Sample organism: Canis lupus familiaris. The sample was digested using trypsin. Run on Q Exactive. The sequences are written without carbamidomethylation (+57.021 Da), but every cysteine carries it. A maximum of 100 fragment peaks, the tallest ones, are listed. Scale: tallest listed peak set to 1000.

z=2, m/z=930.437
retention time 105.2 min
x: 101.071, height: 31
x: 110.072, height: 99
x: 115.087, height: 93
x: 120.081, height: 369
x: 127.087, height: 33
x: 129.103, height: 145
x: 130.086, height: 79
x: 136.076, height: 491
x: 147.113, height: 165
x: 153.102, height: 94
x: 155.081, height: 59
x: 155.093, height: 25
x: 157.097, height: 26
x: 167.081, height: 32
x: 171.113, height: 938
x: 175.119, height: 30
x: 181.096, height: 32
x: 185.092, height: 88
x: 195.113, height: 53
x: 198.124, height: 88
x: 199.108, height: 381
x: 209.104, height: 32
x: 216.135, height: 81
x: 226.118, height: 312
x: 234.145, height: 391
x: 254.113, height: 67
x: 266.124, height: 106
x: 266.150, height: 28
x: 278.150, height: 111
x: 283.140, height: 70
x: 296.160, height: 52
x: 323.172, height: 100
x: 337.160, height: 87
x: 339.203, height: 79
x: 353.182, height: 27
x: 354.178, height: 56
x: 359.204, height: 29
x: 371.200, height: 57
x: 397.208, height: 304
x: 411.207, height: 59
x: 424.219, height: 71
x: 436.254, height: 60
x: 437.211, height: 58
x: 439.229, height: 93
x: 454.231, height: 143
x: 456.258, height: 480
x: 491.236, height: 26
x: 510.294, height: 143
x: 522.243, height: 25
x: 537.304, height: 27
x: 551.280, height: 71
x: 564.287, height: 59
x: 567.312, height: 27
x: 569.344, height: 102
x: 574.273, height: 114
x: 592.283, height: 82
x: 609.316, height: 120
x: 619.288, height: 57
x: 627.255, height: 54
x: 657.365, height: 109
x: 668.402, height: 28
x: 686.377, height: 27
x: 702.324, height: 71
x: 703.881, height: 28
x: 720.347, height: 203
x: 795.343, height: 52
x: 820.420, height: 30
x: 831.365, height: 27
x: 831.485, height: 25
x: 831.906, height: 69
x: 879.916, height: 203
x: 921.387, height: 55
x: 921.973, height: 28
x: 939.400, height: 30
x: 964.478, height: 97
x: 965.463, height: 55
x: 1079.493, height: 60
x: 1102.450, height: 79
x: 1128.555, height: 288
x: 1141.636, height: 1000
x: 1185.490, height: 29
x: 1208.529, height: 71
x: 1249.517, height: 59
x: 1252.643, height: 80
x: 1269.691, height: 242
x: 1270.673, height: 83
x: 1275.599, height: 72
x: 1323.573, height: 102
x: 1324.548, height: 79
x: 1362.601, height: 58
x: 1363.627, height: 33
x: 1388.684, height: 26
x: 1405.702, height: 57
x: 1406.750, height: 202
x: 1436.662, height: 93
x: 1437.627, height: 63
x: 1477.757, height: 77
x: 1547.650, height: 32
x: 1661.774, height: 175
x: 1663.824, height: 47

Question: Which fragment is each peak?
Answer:
- imm Q, 101.071
- imm F, 120.081
- y1-H2O, 129.103
- y1-NH3, 130.086
- imm Y, 136.076
- y1, 147.113
- a2, 171.113
- b2-H2O, 181.096
- int PP, 195.113
- int PQ-CO, 198.124
- b2, 199.108
- y2-H2O, 216.135
- int PQ, 226.118
- y2, 234.145
- b3-H2O, 278.150
- b3, 296.160
- int PPQ, 323.172
- int PQL, 339.203
- y3, 397.208
- b4, 424.219
- int PPQL, 436.254
- int PQLD, 454.231
- y4, 510.294
- b5, 537.304
- int PPQLD, 551.280
- y5, 657.365
- y6, 820.420
- y15^2, 879.916
- y8, 964.478
- y11, 1323.573
- y12, 1436.662
- y14, 1661.774

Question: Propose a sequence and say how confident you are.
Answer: TPPQLDEDGSYFLYSK
Estimated confidence: 99%
Other contenders: none close

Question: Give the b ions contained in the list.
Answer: b2, b3, b4 and b5.